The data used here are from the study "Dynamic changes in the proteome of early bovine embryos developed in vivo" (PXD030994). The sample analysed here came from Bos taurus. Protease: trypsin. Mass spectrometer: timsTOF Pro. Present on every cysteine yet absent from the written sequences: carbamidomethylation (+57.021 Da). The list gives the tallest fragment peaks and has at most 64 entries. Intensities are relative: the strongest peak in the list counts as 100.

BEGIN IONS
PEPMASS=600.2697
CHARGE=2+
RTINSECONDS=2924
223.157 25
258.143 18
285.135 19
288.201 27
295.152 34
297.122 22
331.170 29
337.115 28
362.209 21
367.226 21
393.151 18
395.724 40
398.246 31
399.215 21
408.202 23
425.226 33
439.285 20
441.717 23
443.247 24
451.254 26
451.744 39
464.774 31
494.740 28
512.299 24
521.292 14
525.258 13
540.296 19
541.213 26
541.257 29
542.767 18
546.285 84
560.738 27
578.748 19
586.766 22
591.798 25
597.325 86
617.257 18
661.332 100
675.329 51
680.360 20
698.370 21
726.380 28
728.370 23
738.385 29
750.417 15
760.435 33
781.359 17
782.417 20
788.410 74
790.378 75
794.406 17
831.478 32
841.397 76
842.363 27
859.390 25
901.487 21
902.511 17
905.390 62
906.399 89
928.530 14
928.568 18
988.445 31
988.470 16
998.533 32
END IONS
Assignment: FFDEPM(ox)ELR
Posterior probability: 0.90
Other contenders: none found
Elemental formula: C54H78N12O17S
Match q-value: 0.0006
Protein's organism: Bos taurus
Annotation: y2 (288.201); y5 (661.332); y5²⁺ (331.170); y6 (790.378); y7 (905.390); y6-CH4SO (726.380); y7-CH4SO (841.397); y8-CH4SO (988.470)